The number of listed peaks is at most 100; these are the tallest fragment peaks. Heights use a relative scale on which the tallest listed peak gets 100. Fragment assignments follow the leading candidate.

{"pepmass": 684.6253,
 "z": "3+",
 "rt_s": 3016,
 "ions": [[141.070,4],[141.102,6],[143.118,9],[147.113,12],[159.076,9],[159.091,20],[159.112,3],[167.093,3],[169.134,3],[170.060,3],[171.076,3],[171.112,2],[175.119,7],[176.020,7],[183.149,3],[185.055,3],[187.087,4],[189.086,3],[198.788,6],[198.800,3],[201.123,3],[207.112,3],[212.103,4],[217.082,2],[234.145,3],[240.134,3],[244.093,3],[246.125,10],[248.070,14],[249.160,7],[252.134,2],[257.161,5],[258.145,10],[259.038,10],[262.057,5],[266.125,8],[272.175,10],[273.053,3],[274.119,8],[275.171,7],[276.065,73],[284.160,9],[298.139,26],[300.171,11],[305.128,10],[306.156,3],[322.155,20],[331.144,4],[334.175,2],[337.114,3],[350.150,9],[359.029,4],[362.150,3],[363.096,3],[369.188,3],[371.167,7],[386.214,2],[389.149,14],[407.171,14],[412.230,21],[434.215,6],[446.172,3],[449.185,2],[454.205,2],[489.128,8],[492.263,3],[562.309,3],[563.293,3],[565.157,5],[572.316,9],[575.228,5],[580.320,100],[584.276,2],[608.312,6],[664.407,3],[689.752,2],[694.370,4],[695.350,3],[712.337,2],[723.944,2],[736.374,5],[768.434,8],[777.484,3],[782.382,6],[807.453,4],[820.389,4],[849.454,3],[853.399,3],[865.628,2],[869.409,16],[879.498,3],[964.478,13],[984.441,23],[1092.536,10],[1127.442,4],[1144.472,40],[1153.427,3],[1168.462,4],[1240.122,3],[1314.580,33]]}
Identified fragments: 147.11 y1 +K, 275.17 y2 +Q, 412.23 y3 +H, 580.32 y5 +PA, 695.35 y6 +D, 782.38 y7 +S, 869.41 y8 +S, 984.44 y9 +D, 1144.47 y10 +C(cam), 1314.58 y12 +GI, 276.07 b2 +DC(cam), 389.15 b3 +I, 575.23 b4 +W, 257.16 y2-H2O, 258.15 y2-NH3, 563.29 y5-NH3, 1127.44 y10-NH3, 248.07 a2, 143.12 GI-CO internal, 171.11 GI internal, 266.13 HQ internal, 272.18 IW-CO internal, 300.17 IW internal, 306.16 PAH internal, 322.16 WY-CO internal, 331.14 GIC(cam) internal, 334.18 YGI internal, 350.15 WY internal, 363.10 C(cam)DS internal, 407.17 WYG internal, 434.22 PAHQ internal, 446.17 GIC(cam)D internal, 159.09 imm(W)
Candidate: DC(cam)IWYGIC(cam)DSSDPAHQK (confident)
Modified residues: carbamidomethylation on C2 and carbamidomethylation on C8 | Mass error: +1.3 ppm | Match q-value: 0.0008 | Protein match: Niemann-pick C1 (NPC1) (A0A3Q0KEP8) | Location: 23-39 | Taxon: Schistosoma mansoni | Observed mass: 2050.854 Da | Cleavage: one end was not made by the enzyme

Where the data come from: Species of origin: Schistosoma mansoni. The sample: material: esophageal fragment; time: adult, 45 days after mouse infection. Proteins were digested with trypsin.